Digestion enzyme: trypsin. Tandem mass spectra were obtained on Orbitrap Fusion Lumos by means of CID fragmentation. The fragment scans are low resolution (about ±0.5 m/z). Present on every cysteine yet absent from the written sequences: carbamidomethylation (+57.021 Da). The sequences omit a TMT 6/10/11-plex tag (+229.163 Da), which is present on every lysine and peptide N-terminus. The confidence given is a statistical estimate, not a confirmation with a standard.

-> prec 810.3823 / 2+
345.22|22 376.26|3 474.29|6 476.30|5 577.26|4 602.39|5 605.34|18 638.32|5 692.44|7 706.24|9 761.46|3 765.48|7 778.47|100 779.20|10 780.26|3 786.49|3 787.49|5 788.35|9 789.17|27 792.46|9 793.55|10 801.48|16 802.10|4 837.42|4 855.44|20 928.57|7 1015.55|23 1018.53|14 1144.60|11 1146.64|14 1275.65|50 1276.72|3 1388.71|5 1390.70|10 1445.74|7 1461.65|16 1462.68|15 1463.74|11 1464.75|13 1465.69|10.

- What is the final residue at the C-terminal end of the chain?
  Arginine, written R.

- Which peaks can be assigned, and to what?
  474.29	y4
602.39	y5 +Q
765.48	y6 +Y
928.57	y7 +Y
1015.55	y8 +S
1144.60	y9 +E
1275.65	y10 +M
638.32	y10^2+
476.30	b2 +DM
605.34	b3 +E
692.44	b4 +S
855.44	b5 +Y
1018.53	b6 +Y
1146.64	b7 +Q
1388.71	b9 +EI
1445.74	b10 +G
837.42	b5-H2O
577.26	a3
345.22	b1 or y3
801.48	p-H2O^2+
1276.72	y10 13C

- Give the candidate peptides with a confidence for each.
  DMESYYQEIGR
Assignment confidence: 99%

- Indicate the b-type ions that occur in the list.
  b2, b3, b4, b5, b6, b7, b9 and b10.